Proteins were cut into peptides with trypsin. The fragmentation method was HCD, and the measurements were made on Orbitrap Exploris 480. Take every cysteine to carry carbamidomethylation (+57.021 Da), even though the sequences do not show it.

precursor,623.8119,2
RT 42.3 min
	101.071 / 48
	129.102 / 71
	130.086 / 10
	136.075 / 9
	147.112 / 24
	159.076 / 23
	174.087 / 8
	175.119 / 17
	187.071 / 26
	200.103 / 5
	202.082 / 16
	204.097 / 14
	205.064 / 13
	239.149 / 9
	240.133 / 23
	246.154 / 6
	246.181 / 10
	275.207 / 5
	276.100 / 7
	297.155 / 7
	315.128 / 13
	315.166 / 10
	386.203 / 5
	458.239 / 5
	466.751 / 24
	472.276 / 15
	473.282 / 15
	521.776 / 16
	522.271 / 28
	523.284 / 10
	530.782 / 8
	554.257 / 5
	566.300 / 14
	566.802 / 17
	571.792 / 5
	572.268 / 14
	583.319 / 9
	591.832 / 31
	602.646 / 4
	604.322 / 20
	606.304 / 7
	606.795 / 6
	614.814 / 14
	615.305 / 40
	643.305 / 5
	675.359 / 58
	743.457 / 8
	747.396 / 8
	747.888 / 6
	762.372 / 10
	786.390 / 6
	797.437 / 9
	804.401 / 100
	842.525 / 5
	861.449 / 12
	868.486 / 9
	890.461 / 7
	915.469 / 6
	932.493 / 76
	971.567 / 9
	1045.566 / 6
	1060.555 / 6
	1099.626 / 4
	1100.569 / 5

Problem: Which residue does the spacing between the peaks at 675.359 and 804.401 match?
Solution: The interval measures 129.042 and matches glutamate (E), residue mass 129.043.

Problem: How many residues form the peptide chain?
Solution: 11 residues.

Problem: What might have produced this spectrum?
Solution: DAQKEAMNLAR
Est. probability: 99%
Next best: none

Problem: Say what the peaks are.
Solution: 101.071 [Imm-Q] | 159.076 [a2] | 175.119 [y1] | 187.071 [b2] | 200.103 [internal AQ] | 246.154 [y2] | 315.128 [b3] | 386.203 [internal QKE] | 458.239 [y8-NH3²⁺] | 466.751 [y8²⁺] | 473.282 [y4] | 521.776 [y9-H2O²⁺] | 522.271 [y9-NH3²⁺] | 530.782 [y9²⁺] | 554.257 [b5-H2O] | 566.300 [y10²⁺] | 566.802 [y10²⁺ iso1] | 572.268 [b5] | 604.322 [y5] | 615.305 [p-NH3²⁺] | 643.305 [b6] | 675.359 [y6] | 786.390 [y7-H2O] | 804.401 [y7] | 915.469 [y8-NH3] | 932.493 [y8] | 1060.555 [y9]
Likely co-fragmented peptide: M(+15.99)GAEVFHALKK (2+), giving 147.112 [y1] | 205.064 [b2] | 275.207 [y2] | 276.100 [b3] | 743.457 [y6] | 842.525 [y7] | 971.567 [y8] | 1099.626 [y10]